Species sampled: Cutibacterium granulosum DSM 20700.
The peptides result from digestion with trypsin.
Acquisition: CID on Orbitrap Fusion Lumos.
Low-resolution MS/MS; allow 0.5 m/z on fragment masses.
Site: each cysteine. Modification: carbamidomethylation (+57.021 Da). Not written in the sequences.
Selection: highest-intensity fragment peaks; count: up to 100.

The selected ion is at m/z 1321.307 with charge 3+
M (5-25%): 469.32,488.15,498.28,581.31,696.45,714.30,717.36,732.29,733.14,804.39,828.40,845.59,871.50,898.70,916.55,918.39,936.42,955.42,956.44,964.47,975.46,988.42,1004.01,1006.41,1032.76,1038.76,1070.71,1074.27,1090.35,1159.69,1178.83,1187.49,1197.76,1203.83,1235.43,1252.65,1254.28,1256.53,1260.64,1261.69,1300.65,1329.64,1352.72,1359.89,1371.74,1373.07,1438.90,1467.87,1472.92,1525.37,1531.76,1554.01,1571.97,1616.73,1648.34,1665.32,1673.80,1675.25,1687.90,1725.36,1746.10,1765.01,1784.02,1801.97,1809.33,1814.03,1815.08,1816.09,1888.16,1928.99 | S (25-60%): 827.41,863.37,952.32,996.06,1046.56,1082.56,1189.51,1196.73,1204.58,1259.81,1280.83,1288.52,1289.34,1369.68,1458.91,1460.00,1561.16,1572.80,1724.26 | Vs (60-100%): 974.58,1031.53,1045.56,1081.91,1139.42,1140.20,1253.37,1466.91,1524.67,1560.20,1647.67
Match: IATETTDLADGDLAALNNSFGFGGHNVTLAFTN[+0.9840]QHATR
Assignment confidence: 0.35
Competing matches: IATETTDLADGDLAALNNSFGFGGHNVTLAFTNQ[+0.9840]HATR (0.30); IATETTDLADGDLAALNNSFGFGGHN[+0.9840]VTLAFTNQHATR (0.15); IATETTDLADGDLAALNN[+0.9840]SFGFGGHNVTLAFTNQHATR (0.05)
Protein: 3-oxoacyl-ACP synthase (L860_07715, A0A9X5LSS4)
Position in protein: 387-424
Taxon: Cutibacterium granulosum
Measured neutral mass: 3960.899 Da
Peak identities (best match): 1139.42 = y21++ | 1081.91 = y20++ | 1031.53 = b10+ | 1369.68 = b14-H2O+ | 827.41 = b8-H2O+ | 1288.52 = y24++ | 1458.91 = b29++ | 1724.26 = y33++ | 1038.76 = y19++ | 845.59 = b8+ | 916.55 = b9+ | 1359.89 = y12+ | 1571.97 = b16+ | 1159.69 = y10+ | 732.29 = b7+ | 714.30 = b7-H2O+ | 1252.65 = y23++ | 1928.99 = y18+ | 936.42 = y17++ | 498.28 = b5-H2O+ | 1673.80 = y32++